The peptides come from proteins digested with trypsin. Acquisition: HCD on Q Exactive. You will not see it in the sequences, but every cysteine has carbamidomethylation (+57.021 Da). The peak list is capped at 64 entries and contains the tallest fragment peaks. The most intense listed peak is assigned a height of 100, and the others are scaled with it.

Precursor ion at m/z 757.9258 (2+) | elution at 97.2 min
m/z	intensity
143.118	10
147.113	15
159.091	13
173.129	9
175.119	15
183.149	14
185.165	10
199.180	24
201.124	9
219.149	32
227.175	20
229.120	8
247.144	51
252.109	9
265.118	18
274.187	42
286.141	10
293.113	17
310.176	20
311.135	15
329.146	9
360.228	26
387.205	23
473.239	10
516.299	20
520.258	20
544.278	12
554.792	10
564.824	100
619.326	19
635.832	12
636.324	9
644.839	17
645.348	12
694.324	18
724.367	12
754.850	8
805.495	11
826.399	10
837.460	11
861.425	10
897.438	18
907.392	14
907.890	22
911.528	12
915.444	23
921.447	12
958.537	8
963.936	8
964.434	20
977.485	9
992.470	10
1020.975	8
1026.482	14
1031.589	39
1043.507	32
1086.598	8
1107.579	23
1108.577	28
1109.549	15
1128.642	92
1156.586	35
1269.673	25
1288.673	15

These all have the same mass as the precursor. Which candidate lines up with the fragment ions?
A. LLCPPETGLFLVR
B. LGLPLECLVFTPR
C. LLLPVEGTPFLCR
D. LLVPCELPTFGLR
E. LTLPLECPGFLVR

A fits best. b and y ions matched: 11 for A, 1 for B, 4 for C, 4 for D and 3 for E.

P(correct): 0.99
Fragment ions:
* 175.119 = y1
* 199.180 = a2
* 227.175 = b2
* 274.187 = y2
* 360.228 = int. FLV
* 387.205 = b3
* 516.299 = y9 2+
* 564.824 = y10 2+
* 635.832 = y11-H2O 2+
* 636.324 = y11-NH3 2+
* 644.839 = y11 2+
* 805.495 = y7
* 1031.589 = y9
* 1128.642 = y10
* 1288.673 = y11